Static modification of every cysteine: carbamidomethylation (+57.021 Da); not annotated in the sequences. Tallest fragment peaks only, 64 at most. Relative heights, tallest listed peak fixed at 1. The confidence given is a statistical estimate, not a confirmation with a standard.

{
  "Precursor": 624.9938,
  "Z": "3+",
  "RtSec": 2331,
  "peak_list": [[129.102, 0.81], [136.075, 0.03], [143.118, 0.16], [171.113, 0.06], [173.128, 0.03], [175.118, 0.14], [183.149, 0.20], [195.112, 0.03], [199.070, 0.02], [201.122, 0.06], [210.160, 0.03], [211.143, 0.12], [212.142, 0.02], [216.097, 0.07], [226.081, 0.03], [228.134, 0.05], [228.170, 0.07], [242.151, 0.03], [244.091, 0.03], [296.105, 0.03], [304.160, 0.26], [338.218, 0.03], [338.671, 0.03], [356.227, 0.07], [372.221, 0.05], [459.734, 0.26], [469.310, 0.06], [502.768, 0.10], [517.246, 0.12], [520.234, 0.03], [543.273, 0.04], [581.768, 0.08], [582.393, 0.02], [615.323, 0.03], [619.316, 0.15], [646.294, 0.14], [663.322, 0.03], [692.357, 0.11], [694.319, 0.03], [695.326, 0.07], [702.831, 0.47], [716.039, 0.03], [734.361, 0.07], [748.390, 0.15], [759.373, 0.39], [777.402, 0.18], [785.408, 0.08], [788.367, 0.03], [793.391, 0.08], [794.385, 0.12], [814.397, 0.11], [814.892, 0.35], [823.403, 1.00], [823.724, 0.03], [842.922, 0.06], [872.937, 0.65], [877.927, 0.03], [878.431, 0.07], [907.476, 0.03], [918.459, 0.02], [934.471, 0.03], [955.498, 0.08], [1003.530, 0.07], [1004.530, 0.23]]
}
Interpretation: KVQIIEEDLERSEER
Reliability: secure, 99%
Other possibilities: none
Modifications: none
Formula: C78H133N23O30
Error: +0.4 ppm
Share of listed intensity explained: 60%
From protein: Tropomyosin-1 (100113505, A0A7M7TD49)
Observed mass: 1871.960 Da
Assignments: 175.118 (y1), 210.160 (b2-H2O), 211.143 (b2-NH3), 228.134 (internal VQ), 228.170 (b2), 242.151 (internal QI), 304.160 (y2), 338.218 (b3-H2O), 338.671 (y5^2+), 356.227 (b3), 459.734 (y7^2+), 469.310 (b4), 517.246 (y8^2+), 520.234 (y4), 581.768 (y9^2+), 582.393 (b5), 619.316 (parent-NH3^3+), 646.294 (y10^2+), 694.319 (y11-NH3^2+), 702.831 (y11^2+), 759.373 (y12^2+), 785.408 (b13^2+), 814.397 (y13-H2O^2+), 814.892 (y13-NH3^2+), 823.403 (y13^2+), 872.937 (y14^2+), 918.459 (y7), 955.498 (b8)

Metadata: The sample was sourced from Nasonia vitripennis. Cleavage enzyme: trypsin. The instrument in this experiment was Q Exactive HF.